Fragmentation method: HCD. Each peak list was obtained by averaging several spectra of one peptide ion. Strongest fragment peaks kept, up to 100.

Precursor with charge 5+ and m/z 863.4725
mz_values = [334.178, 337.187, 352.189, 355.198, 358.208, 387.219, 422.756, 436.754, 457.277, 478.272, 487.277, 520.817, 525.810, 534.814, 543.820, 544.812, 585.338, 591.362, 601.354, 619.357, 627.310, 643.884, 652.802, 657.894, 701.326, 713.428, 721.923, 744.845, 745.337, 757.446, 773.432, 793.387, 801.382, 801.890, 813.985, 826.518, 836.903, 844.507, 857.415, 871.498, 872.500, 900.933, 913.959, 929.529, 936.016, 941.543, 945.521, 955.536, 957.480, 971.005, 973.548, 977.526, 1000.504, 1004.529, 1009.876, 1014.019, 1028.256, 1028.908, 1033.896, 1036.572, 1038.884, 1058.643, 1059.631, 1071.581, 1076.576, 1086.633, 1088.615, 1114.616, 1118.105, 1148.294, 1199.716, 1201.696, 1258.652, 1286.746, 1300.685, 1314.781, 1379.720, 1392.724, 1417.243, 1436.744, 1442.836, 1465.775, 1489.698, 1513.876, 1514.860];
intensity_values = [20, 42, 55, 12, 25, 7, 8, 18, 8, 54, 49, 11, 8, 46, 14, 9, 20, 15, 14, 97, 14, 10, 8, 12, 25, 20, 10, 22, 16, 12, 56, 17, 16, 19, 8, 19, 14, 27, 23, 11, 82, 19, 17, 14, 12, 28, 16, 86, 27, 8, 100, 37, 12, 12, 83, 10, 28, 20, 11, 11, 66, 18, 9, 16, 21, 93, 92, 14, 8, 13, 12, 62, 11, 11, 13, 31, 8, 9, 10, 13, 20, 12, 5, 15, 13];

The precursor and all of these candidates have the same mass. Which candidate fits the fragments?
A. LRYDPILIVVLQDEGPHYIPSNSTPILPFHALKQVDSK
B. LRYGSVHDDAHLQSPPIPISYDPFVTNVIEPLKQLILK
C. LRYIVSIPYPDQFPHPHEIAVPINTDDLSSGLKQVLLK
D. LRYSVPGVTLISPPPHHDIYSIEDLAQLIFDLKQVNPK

Pick D, LRYSVPGVTLISPPPHHDIYSIEDLAQLIFDLKQVNPK.

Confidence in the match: 0.99
Fragment assignments: 355.198 = int(PGVT), 358.208 = y3, 387.219 = b7^2+, 436.754 = b8^2+, 457.277 = y4, 478.272 = b9-H2O^2+, 487.277 = b9^2+, 534.814 = b10-H2O^2+, 543.820 = b10^2+, 544.812 = y9^2+, 585.338 = y5, 591.362 = b11-H2O^2+, 601.354 = y10^2+, 619.357 = b5, 643.884 = b12^2+, 657.894 = y11^2+, 713.428 = y6, 721.923 = y12^2+, 757.446 = y13^2+, 773.432 = b7, 813.985 = y14^2+, 826.518 = y7, 844.507 = a8, 871.498 = y15^2+, 872.500 = b8, 936.016 = y16^2+, 941.543 = y8, 955.536 = b9-H2O, 973.548 = b9, 977.526 = y25^3+, 1009.876 = y26^3+, 1038.884 = y27^3+, 1058.643 = a10, 1059.631 = a10 13C, 1071.581 = y9-NH3, 1076.576 = y28^3+, 1086.633 = b10, 1088.615 = y9, 1199.716 = b11, 1201.696 = y10, 1286.746 = b12, 1314.781 = y11, 1417.243 = y24^2+, 1442.836 = y12, 1465.775 = y25^2+, 1513.876 = y13, 1514.860 = y13 13C